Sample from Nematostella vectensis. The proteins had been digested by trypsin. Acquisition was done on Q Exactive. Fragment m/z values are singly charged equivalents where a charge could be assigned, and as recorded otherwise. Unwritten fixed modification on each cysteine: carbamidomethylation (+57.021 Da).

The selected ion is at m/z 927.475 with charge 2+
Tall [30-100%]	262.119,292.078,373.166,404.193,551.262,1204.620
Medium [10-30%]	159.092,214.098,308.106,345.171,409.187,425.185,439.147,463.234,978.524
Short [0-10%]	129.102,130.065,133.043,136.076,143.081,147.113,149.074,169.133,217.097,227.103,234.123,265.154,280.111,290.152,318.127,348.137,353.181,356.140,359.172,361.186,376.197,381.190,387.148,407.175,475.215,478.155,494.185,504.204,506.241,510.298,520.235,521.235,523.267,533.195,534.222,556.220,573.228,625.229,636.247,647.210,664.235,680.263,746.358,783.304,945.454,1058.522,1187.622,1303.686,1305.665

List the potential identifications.
[Carbamyl]-VFNFVPEPNSGLSYIK (prob. 90%)

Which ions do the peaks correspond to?
y1 at 147.113, y4 at 510.298, y9 at 978.524, y11 at 1204.620, y12 at 1303.686, b1 at 143.081, b2 at 290.152, b3 at 404.193, b4 at 551.262, y1-H2O at 129.102, a3 at 376.197, a4 at 523.267, int PE at 227.103, int FN-CO at 234.123, int FN at 262.119, int NFV at 361.186, int FNF at 409.187, immonium Y at 136.076

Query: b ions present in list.
b1, b2, b3 and b4.

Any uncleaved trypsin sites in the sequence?
None were missed.